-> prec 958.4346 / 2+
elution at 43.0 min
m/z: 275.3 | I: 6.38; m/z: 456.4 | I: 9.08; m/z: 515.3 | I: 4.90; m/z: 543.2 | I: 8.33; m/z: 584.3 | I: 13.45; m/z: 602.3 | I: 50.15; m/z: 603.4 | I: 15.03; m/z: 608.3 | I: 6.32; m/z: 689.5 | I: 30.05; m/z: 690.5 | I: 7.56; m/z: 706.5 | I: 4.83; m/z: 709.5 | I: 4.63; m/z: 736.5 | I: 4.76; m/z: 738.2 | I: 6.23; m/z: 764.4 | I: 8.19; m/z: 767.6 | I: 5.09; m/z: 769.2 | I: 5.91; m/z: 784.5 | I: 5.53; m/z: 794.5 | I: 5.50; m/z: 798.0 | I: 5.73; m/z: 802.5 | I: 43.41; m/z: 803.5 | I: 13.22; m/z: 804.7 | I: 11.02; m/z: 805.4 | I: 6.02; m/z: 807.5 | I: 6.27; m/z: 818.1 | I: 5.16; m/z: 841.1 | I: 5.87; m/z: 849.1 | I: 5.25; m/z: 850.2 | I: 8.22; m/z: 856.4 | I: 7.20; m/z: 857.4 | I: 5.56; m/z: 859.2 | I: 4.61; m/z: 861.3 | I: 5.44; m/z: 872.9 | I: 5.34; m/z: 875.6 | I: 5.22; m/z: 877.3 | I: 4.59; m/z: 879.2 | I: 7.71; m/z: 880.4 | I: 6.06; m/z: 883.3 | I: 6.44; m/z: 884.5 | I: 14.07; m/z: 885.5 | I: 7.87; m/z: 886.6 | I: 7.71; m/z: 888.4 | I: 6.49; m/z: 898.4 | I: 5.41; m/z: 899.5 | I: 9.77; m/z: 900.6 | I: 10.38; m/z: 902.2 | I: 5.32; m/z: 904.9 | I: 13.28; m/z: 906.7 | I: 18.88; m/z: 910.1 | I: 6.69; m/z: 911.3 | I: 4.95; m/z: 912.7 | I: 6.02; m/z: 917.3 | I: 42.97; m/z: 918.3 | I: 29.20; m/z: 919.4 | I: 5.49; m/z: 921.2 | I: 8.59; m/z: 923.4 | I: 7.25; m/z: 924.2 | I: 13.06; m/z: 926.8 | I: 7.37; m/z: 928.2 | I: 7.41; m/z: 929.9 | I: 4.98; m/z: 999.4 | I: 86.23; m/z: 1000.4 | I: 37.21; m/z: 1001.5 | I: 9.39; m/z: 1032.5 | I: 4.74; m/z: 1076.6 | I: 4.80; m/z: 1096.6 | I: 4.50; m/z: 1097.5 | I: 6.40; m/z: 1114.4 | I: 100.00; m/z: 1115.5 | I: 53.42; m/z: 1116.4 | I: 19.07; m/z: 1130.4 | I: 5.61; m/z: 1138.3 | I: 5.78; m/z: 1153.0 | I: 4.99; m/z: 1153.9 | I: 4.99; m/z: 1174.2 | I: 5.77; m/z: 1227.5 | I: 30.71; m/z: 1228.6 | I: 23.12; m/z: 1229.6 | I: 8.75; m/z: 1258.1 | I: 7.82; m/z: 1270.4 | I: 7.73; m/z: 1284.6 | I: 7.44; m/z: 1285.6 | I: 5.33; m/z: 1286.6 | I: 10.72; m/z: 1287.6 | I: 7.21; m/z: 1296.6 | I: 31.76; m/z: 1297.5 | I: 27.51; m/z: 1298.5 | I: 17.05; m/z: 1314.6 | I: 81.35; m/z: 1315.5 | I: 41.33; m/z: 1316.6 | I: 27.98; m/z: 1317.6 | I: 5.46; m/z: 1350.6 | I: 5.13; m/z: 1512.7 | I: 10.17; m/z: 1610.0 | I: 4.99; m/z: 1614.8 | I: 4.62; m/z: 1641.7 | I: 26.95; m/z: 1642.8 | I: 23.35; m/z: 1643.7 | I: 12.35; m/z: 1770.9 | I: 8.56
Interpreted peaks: y2 +QK (275.3); y5 +PTE (602.3); y6 +S (689.5); y7 +L (802.5); y8 +D (917.3); y9 +D (1032.5); b5 (608.3); b7 +EF (884.5); b8 +D (999.4); b9 +D (1114.4); b10 +L (1227.5); b11 +S (1314.6); b13 +PT (1512.7); b14 +E (1641.7); y5-H2O (584.3); y7-H2O (784.5); y8-H2O (899.5); y8-NH3 (900.6); b9-H2O (1096.6); b9-NH3 (1097.5); b11-H2O (1296.6); a6 (709.5); a7 (856.4); a11 (1286.6); y5+i (603.4); y6+i (690.5); y7+i (803.5); b7+i (885.5); y8+i (918.3); b8+i (1000.4); b9+i (1115.5); b10+i (1228.6); b11-H2O+i (1297.5); b11+i (1315.5); b14+i (1642.8)
Top candidate: (cam)-SYSGREFDDLSPTEQK
Estimated probability: 0.85
Alternatives: another sequence or form, probability 0.15
Formula: C81H122N22O32 | Calculated mass: 1914.8596 Da | Mass error: -2.6 ppm | Intensity explained: 65% | Bond coverage: 8 of 15 | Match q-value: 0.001 | Protein match: Calcium-transporting ATPase sarcoplasmic/endoplasmic reticulum type (SERCA, P22700) | Residues: 652-667 | Organism: Drosophila melanogaster | Observed mass: 1914.855 Da

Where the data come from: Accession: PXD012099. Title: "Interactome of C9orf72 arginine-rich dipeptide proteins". Organism of origin: Drosophila melanogaster. The study identifies in vivo interaction partners of the toxic C9orf72 arginine-rich dipeptide repeat proteins (polyGR, polyPR) in adult Drosophila neurons. Tagged dipeptide proteins were expressed in adult neurons and purified by tandem affinity purification for LC-MS/MS, with polyGA as negative control and three independent replicates. Experimental condition: material: brain (adult neurons); genotype: elavGS-driven polyPR (90-100 repeats) with GSTAP tag; treatment: bait: polyPR; extract: tandem affinity purification (GSTAP). The protease here was trypsin. Instrument: LTQ Orbitrap Velos, CID. Low-resolution MS/MS; allow 0.5 m/z on fragment masses.